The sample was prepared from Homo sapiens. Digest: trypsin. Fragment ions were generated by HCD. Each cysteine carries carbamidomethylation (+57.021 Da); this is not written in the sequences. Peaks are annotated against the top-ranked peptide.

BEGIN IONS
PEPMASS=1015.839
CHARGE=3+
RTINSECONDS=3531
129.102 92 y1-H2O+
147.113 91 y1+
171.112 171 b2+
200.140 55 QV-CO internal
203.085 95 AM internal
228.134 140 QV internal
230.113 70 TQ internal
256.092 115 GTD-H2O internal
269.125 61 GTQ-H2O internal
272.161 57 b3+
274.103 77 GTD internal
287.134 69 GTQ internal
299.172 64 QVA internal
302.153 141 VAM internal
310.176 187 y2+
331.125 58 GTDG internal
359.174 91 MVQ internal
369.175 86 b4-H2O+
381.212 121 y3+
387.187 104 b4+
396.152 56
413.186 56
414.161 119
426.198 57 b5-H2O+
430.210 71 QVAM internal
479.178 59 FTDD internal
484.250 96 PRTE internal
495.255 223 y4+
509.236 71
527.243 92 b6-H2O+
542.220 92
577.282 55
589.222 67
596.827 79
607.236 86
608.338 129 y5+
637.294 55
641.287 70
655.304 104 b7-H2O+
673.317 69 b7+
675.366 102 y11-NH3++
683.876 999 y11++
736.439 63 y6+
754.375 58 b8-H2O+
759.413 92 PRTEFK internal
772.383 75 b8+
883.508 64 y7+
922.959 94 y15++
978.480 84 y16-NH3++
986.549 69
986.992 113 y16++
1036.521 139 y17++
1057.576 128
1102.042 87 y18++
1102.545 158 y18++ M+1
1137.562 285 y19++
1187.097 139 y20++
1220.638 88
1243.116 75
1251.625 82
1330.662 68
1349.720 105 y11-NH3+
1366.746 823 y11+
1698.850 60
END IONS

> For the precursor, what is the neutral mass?
With 1.00728 as the proton mass, (m/z − 1.00728) × 3 = 3044.495 Da.

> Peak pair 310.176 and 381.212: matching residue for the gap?
Measured gap 71.036 versus residue mass 71.037: a match to alanine (A).

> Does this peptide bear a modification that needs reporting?
Modifications to report: none.

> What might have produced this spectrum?
1) IGTDGTQVAMVQFTDDPRTEFKLNAYK - 0.99

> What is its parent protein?
Collagen alpha-1(XIV) chain (COL14A1, Q05707), residues 1065 to 1091.

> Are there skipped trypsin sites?
Yes, 2: after R18 and K22.